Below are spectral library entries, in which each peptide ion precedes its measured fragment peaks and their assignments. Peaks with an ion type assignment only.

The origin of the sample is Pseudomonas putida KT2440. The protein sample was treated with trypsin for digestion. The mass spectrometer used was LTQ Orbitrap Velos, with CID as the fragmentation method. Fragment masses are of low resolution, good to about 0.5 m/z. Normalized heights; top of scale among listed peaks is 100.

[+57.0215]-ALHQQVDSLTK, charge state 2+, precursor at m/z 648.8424
  214.1 22 <a2>
  230.2 5 <y2-18>
  242.1 4 <b2>
  248.2 13 <y2>
  379.3 16 <b3>
  448.3 56 <y4>
  449.3 9 <y4 13C>
  507.3 19 <b4>
  508.2 3 <b4 13C>
  528.3 100 <y9^2>
  563.2 23 <y5>
  564.2 6 <y5 13C>
  585.0 15 <y10^2>
  618.3 3 <b5-17>
  662.3 11 <y6>
  663.3 6 <y6 13C>
  734.3 17 <b6>
  735.3 6 <b6 13C>
  772.3 9 <y7-18>
  773.3 11 <y7-17>
  774.3 6 <y7-17 13C>
  790.3 33 <y7>
  791.3 14 <y7 13C>
  832.3 5 <b7-17>
  849.3 38 <b7>
  850.3 11 <b7 13C>
  900.5 14 <y8-18>
  901.3 29 <y8-17>
  902.4 13 <y8-17 13C>
  918.3 43 <y8>
  919.3 24 <y8 13C>
  936.3 4 <b8>
  1055.3 63 <y9>
  1056.3 34 <y9 13C>
  1133.4 5 <b10-17>
Est. probability: 90%